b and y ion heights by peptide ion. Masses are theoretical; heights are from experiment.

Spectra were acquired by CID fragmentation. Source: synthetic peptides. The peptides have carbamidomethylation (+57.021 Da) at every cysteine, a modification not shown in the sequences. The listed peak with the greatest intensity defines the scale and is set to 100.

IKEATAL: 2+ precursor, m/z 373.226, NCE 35
614.351|100 [b6]; 132.102|44 [y1]; 504.266|39 [y5]
632.361|39 [y6]; 242.186|36 [b2]; 543.314|21 [b5]
203.139|18 [y2]; 304.187|18 [y3]; 442.266|18 [b4]
307.679|14 [b6++]; 316.684|4 [y6++]

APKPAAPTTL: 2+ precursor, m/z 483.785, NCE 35
536.319|100 [b6]; 431.250|87 [y4]; 465.282|82 [b5]
418.237|61 [b9++]; 670.377|35 [y7]; 734.420|34 [b8]
448.266|27 [y9++]; 233.150|22 [y2]; 297.192|20 [b3]
835.467|11 [b9]; 502.287|10 [y5]; 798.472|10 [y8]
367.713|7 [b8++]; 633.372|5 [b7]; 169.097|4 [b2]
334.197|3 [y3]; 317.190|2 [b7++]; 394.245|1 [b4]

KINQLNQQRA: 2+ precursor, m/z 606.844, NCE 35
597.372|100 [b5]; 971.502|99 [y8]; 562.320|79 [b9++]
1084.586|64 [y9]; 616.316|57 [y5]; 857.459|36 [y7]
729.400|30 [y6]; 542.797|28 [y9++]; 502.273|25 [y4]
374.215|20 [y3]; 839.473|14 [b7]; 356.229|9 [b3]
486.254|9 [y8++]; 246.156|8 [y2]; 484.288|5 [b4]
242.186|3 [b2]; 429.233|3 [y7++]; 711.415|3 [b6]

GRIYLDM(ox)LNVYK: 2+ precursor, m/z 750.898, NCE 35
1191.619|100 [b10]; 783.407|86 [y6]; 310.176|57 [y2]
596.313|43 [b10++]; 1092.551|43 [b9]; 1354.682|43 [b11]
603.361|29 [b5]; 978.508|29 [b8]; 490.277|14 [b4]
546.779|14 [b9++]; 865.424|14 [b7]

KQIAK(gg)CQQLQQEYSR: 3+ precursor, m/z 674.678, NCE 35
810.374|100 [y6]; 606.830|74 [b9++]; 947.465|63 [y14++]
682.315|60 [y5]; 923.458|56 [y7]; 883.436|54 [y13++]
554.257|47 [y4]; 683.420|43 [b5]; 425.214|41 [y3]
791.376|39 [y11++]; 550.287|37 [b8++]; 924.457|36 [b14++]
441.282|34 [b4]; 826.894|34 [y12++]; 370.245|28 [b3]
843.451|22 [b6]; 799.409|21 [b12++]; 880.941|21 [b13++]
1051.517|21 [y8]; 734.888|17 [b11++]; 262.151|14 [y2]
486.258|14 [b7++]; 971.509|14 [b7]; 1212.652|7 [b9]
257.161|6 [b2]; 462.233|6 [y7++]; 1099.568|6 [b8]
1339.606|6 [y10]; 1179.575|5 [y9]; 342.214|4 [b5++]
526.262|4 [y8++]; 590.291|4 [y9++]; 1340.710|4 [b10]
405.691|3 [y6++]; 422.229|3 [b6++]; 341.661|2 [y5++]

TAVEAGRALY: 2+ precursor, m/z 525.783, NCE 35
869.484|100 [b9]; 435.246|62 [b9++]; 439.740|58 [y8++]
579.325|46 [y5]; 779.405|42 [y7]; 650.362|37 [y6]
756.400|35 [b8]; 182.081|33 [y1]; 472.240|25 [b5]
378.704|24 [b8++]; 878.473|23 [y8]; 272.160|19 [b3]
401.203|17 [b4]; 173.092|11 [b2]; 685.363|10 [b7]
295.165|8 [y2]; 366.202|4 [y3]; 475.259|3 [y9++]
343.185|2 [b7++]; 390.206|2 [y7++]; 325.685|1 [y6++]

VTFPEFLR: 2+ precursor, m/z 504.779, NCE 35
404.721|100 [y6++]; 661.367|79 [y5]; 808.435|48 [y6]
201.123|16 [b2]; 331.187|12 [y5++]; 455.245|3 [y7++]
564.314|3 [y4]; 909.483|3 [y7]; 348.192|2 [b3]
435.271|2 [y3]

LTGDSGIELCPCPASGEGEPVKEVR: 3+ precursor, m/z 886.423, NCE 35
1007.472|100 [y18++]; 806.393|91 [y15++]; 942.951|55 [y17++]
1092.525|31 [y20++]; 1222.065|31 [y23++]; 1136.041|30 [y21++]
1046.482|11 [b10]; 727.446|10 [y6]; 1193.554|10 [y22++]
773.368|9 [b8]; 644.325|8 [b7]; 677.852|8 [y13++]
1354.696|7 [y13]; 913.510|6 [y8]; 531.241|5 [b6]
757.867|5 [y14++]; 1192.541|5 [b23++]; 274.187|4 [y2]
387.187|4 [b4]; 1099.574|4 [y10]; 1186.606|4 [y11]
1272.589|3 [y24++]; 364.227|2 [y6++]; 403.230|2 [y3]
457.259|2 [y8++]; 474.219|2 [b5]; 550.291|2 [y10++]
593.807|2 [y11++]; 856.489|2 [y7]; 1128.020|2 [b22++]
629.325|1 [y12++]; 1042.553|1 [y9]; 1257.643|1 [y12]
1303.566|1 [b12]; 1611.780|1 [y15]

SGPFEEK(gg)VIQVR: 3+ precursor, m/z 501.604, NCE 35
515.330|100 [y4]; 402.246|75 [y3]; 679.875|51 [y10++]
614.398|35 [y5]; 445.206|25 [b7++]; 428.772|23 [y6++]
647.267|22 [b6]; 551.282|20 [b9++]; 258.169|19 [y4++]
615.312|19 [b10++]; 518.225|16 [b5]; 274.187|14 [y2]
493.293|14 [y7++]; 557.814|14 [y8++]; 494.740|13 [b8++]
988.473|13 [b8]; 307.703|9 [y5++]; 631.349|9 [y9++]
889.405|9 [b7]; 389.182|7 [b4]; 664.846|6 [b11++]
242.114|4 [b3]; 175.119|3 [y1]; 708.386|3 [y11++]
201.627|1 [y3++]

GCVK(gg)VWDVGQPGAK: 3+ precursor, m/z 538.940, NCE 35
557.304|100 [y6]; 699.380|53 [y12++]; 649.846|46 [y11++]
479.243|41 [y9++]; 480.224|34 [b7++]; 658.334|32 [b5]
771.400|31 [y8]; 656.373|30 [y7]; 529.758|28 [b8++]
558.269|27 [b9++]; 372.224|21 [y4]; 422.710|18 [b6++]
559.266|18 [b4]; 622.298|14 [b10++]; 328.690|13 [y7++]
500.283|13 [y5]; 528.777|13 [y10++]; 218.150|12 [y2]
317.128|10 [b3]; 844.413|9 [b6]; 386.203|8 [y8++]
959.440|8 [b7]; 329.671|4 [b5++]; 734.854|3 [b13++]
957.479|3 [y9]; 670.824|2 [b11++]; 279.156|1 [y6++]

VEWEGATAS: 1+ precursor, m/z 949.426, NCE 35
844.384|100 [b8]; 672.299|29 [b6]; 773.346|25 [b7]
721.315|16 [y7]; 544.240|6 [b4]; 535.236|5 [y6]
415.198|3 [b3]; 601.262|3 [b5]

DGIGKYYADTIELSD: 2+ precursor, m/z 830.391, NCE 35
663.814|100 [b12++]; 763.872|83 [b14++]; 1197.579|60 [b11]
1326.621|50 [b12]; 720.356|45 [b13++]; 797.383|33 [b7]
868.420|32 [b8]; 983.447|26 [b9]; 1084.495|24 [b10]
463.203|18 [y4]; 634.320|15 [b6]; 1439.705|15 [b13]
772.878|14 [y14++]; 792.362|14 [y7]; 599.293|12 [b11++]
863.399|12 [y8]; 677.335|11 [y6]; 334.161|9 [y3]
471.256|9 [b5]; 576.288|9 [y5]; 1026.463|8 [y9]
1374.642|8 [y12]; 659.314|6 [y11++]; 542.751|5 [b10++]
687.825|5 [y12++]; 1189.526|5 [y10]; 744.367|4 [y13++]
286.140|2 [b3]; 343.161|2 [b4]; 1317.621|1 [y11]